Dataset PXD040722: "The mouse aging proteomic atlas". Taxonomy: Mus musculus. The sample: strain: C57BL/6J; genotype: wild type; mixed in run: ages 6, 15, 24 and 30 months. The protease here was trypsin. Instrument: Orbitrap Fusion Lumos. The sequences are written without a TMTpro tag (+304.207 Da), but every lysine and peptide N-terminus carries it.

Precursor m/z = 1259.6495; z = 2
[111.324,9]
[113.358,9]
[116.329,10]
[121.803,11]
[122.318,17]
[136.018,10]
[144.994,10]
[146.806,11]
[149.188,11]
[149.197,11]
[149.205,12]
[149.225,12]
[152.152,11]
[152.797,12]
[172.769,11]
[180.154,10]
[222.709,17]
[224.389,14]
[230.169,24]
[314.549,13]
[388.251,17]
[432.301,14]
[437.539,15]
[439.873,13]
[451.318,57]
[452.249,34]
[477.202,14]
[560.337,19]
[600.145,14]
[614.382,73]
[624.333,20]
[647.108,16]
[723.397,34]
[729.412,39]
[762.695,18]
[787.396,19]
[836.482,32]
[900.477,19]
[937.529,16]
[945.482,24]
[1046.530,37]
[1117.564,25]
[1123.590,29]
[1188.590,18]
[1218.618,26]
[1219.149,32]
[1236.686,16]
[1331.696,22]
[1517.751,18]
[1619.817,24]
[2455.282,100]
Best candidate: M[+15.9949]ATYLTGELTATSEDYK
Confidence: confident, 99%
Close rivals: n/a
Calculated monoisotopic mass: 2517.2806 Da | Mass error: +1.5 ppm | Intensity explained: 49% | Cleavages seen: 13 of 16 | From protein: Biogenesis of lysosome-related organelles complex 1 subunit 2 (Bloc1s2, Q9CWG9) | Position in protein: 49-65 | Observed mass: 2517.284 Da
Peak labels:
[111.324,9] = unknown
[113.358,9] = unknown
[116.329,10] = unknown
[121.803,11] = unknown
[122.318,17] = unknown
[136.018,10] = unknown
[144.994,10] = unknown
[146.806,11] = unknown
[149.188,11] = unknown
[149.197,11] = unknown
[149.205,12] = unknown
[149.225,12] = unknown
[152.152,11] = unknown
[152.797,12] = unknown
[172.769,11] = unknown
[180.154,10] = unknown
[222.709,17] = unknown
[224.389,14] = unknown
[230.169,24] = unknown
[314.549,13] = unknown
[388.251,17] = unknown
[432.301,14] = unknown
[437.539,15] = unknown
[439.873,13] = unknown
[451.318,57] = y_1
[452.249,34] = b_1
[477.202,14] = unknown
[560.337,19] = b_3-CH4SO
[600.145,14] = unknown
[614.382,73] = y_2
[624.333,20] = b_3
[647.108,16] = unknown
[723.397,34] = b_4-CH4SO
[729.412,39] = y_3
[762.695,18] = unknown
[787.396,19] = b_4
[836.482,32] = b_5-CH4SO
[900.477,19] = b_5
[937.529,16] = b_6-CH4SO
[945.482,24] = y_5
[1046.530,37] = y_6
[1117.564,25] = y_7
[1123.590,29] = b_8-CH4SO
[1188.590,18] = unknown
[1218.618,26] = y_8
[1219.149,32] = unknown
[1236.686,16] = unknown
[1331.696,22] = y_9
[1517.751,18] = y_11
[1619.817,24] = unknown
[2455.282,100] = unknown